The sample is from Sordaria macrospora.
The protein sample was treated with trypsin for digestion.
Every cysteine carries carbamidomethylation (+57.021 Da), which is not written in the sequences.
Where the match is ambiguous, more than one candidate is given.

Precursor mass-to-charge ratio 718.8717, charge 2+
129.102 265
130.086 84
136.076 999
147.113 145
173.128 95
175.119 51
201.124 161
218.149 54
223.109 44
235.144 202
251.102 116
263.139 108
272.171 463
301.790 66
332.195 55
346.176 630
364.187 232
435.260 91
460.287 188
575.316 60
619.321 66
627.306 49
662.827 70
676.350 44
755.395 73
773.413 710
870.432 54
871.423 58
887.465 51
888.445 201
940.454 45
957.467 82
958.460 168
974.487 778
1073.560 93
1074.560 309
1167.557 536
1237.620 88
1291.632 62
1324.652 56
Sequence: LSYVSNPTDKNAK, probability 0.99
Chemical formula: C62H101N17O22
Bonds covered: 11 of 12
Species: Sordaria macrospora
Observed mass: 1435.729 Da
Peak identities: y1 147.113, y2 218.149, y3 332.195, y4 460.287, y5 575.316, y6 676.350, y7 773.413, y8 887.465, y9 974.487, y10 1073.560, b2 201.124, b3 364.187, y1-18 129.102, y1-17 130.086, y7-18 755.395, y8-17 870.432, y9-17 957.467, b3-18 346.176, a2 173.128, internal-SY-28 223.109, internal-YV-28 235.144, internal-SY 251.102, internal-YV 263.139, internal-PTDKNA 627.306, imm. Y 136.076